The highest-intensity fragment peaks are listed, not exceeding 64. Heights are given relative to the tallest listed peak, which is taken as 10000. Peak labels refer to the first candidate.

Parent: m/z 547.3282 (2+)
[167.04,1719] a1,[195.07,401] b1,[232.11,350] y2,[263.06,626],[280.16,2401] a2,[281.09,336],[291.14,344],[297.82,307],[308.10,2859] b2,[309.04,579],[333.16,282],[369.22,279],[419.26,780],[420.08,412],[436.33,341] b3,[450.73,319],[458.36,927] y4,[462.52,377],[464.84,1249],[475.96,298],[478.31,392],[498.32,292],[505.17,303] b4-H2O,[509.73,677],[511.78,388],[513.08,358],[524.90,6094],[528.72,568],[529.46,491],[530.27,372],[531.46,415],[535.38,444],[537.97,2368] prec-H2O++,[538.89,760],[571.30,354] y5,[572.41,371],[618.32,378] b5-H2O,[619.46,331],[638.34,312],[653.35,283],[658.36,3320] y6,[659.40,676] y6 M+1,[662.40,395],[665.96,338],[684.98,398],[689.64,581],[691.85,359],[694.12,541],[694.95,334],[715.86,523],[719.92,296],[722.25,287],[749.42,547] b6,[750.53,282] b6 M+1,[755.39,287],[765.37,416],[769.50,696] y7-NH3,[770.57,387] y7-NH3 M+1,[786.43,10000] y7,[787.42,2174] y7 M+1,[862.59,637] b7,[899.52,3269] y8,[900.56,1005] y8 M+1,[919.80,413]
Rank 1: [Carbamidomethyl]-HLQSIILGR 0.50; or H[Carbamidomethyl]LQSIILGR 0.35
The doubt is over which residue is modified.

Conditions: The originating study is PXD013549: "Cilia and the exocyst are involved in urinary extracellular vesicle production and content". This one is from Canis lupus familiaris. Experimental condition: strain: MDCK; material: extracellular vesicles from conditioned medium; medium: MEM with 5% exosome-depleted FBS; extract: ultracentrifugation pellet, tryptic digest. Protease for the digest: trypsin. Source instrument: LTQ Orbitrap Elite. Expect fragment mass errors of up to 0.5 m/z.